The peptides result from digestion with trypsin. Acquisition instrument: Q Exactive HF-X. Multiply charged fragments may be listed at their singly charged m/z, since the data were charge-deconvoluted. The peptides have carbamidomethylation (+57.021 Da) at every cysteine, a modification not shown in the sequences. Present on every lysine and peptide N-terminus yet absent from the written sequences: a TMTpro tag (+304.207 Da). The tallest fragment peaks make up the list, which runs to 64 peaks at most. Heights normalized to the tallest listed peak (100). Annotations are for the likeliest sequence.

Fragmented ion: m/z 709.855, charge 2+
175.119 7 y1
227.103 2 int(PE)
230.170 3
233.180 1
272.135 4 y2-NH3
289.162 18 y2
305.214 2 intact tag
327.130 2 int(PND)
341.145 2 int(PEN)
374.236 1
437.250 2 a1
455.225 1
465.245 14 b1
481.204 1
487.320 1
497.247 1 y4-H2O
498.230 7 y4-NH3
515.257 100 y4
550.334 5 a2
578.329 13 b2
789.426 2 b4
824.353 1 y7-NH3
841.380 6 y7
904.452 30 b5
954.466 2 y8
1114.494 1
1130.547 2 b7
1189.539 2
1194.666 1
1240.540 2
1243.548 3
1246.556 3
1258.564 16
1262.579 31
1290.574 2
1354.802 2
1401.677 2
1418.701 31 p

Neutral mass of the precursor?
1417.695 Da, where the mass equals 2 times (m/z − 1.00728).

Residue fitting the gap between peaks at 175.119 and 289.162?
The separation is 114.043, consistent with asparagine (N) at residue mass 114.043.

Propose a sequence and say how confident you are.
CLPNDPENR
Confidence: 0.99

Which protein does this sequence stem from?
Alpha-1-syntrophin (SNTA1, A0A9F2WJG2), residues 211 to 219.

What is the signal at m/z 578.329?
Peak m/z 578.329 -> b2: the first 2 residues (CL), charge 1+.

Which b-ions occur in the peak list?
b1, b2, b4, b5 and b7.